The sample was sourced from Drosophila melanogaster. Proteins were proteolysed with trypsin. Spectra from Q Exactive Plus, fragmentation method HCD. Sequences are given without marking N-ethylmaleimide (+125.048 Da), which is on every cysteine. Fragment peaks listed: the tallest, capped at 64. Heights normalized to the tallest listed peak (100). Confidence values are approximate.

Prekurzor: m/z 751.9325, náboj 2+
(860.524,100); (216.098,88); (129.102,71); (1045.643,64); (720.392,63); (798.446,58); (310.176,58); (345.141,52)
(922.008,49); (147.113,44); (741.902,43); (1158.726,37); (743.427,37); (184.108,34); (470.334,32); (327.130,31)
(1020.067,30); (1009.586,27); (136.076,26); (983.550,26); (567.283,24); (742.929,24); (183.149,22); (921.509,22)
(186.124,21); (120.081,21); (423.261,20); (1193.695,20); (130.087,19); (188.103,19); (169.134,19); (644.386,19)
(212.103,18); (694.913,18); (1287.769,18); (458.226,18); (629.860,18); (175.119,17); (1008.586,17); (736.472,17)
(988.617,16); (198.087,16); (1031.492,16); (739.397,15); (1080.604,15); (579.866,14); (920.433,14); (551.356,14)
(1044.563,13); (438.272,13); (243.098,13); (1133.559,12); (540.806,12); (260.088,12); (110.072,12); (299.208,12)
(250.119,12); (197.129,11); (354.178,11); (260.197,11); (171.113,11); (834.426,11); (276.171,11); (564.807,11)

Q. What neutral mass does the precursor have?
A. In daltons, 1501.850, from (m/z − 1.00728) × 2.

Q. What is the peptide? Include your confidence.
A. NTELGKPVQLLYK (0.99)

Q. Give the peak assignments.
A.
129.102  y1-H2O
130.087  y1-NH3
136.076  Y immonium
147.113  y1
169.134  PV-CO internal
171.113  LG internal
186.124  GK internal
188.103  a2
197.129  PV internal
198.087  b2-H2O
216.098  b2
299.208  LGK internal
310.176  y2
327.130  b3-H2O
345.141  b3
423.261  y3
438.272  PVQL internal
458.226  b4
540.806  b10++
551.356  PVQLL internal
579.866  y10++
644.386  y11++
694.913  y12++
742.929  precursor-H2O++
743.427  precursor-NH3++
860.524  y7
988.617  y8
1045.643  y9
1080.604  b10
1158.726  y10
1193.695  b11
1287.769  y11

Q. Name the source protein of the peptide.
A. Not1, isoform H (Not1, A0A0B4LEZ3), residues 2205 to 2217 (not unique: other genes encoding it, 1).

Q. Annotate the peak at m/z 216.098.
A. The peak at m/z 216.098 belongs to b2, i.e. the first 2 residues (NT), charge 1+.

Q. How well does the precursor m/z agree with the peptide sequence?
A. The calculated value is m/z 751.9325, and the resulting error is 0.0 ppm.